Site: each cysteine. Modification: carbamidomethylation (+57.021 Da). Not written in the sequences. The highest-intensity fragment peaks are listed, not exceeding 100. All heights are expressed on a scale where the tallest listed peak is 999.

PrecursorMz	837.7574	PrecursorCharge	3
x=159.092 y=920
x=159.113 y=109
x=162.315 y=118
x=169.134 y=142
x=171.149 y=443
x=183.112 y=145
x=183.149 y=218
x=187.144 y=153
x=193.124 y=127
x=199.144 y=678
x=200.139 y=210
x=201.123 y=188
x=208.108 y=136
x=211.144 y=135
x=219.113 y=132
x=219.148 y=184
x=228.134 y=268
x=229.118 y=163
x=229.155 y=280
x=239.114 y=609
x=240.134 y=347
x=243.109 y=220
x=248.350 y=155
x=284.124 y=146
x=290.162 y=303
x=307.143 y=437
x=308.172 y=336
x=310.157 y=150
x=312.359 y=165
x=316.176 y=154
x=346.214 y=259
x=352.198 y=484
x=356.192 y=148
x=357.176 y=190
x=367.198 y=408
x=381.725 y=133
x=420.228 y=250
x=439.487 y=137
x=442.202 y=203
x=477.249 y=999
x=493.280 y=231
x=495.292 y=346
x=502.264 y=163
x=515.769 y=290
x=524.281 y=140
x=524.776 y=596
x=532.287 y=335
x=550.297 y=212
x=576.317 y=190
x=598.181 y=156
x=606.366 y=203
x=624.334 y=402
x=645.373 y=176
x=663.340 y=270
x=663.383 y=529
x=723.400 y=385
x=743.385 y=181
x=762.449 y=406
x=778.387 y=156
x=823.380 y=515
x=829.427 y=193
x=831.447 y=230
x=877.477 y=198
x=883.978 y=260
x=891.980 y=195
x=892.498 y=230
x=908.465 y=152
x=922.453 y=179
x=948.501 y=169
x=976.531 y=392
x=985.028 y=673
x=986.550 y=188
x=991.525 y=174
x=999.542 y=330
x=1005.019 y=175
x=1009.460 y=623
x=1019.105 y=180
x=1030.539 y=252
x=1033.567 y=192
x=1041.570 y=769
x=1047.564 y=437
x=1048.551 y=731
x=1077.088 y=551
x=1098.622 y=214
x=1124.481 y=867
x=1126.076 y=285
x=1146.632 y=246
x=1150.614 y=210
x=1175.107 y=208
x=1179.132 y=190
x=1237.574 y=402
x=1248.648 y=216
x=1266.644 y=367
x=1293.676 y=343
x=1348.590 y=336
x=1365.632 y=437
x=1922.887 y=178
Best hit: VVFFLNQQAVQLDWCSVGLCK
ID confidence: 99%
Modifications: only the fixed ones | Molecular formula: C114H175N29O31S2 | Calculated mass: 2510.2450 Da | Precursor mass error: +2.1 ppm | Share of listed intensity explained: 34% | Bonds covered: 15 of 20 | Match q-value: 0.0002 | Protein match: Multiple inositol polyphosphate phosphatase 1 (Mipp1, Q9VV72) | Protein's organism: Drosophila melanogaster
Ion assignments:
159.092,immonium W
171.149,a2
199.144,b2
307.143,y2
346.214,b3
356.192,int. LNQ
357.176,int. QLD
420.228,y3
442.202,int. NQQA
477.249,y4
493.280,b4
576.317,y5
606.366,b5
823.380,y7
831.447,b7-NH3
976.531,b8
1009.460,y8
1030.539,b9-NH3
1047.564,b9
1124.481,y9
1146.632,b10
1237.574,y10
1348.590,y11-NH3
1365.632,y11

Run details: organism=Drosophila melanogaster. Sample details: material: ovary; extract: streptavidin-enriched biotinylated peptides. The peptides come from proteins digested with trypsin. Recorded with HCD fragmentation (instrument: Orbitrap Eclipse).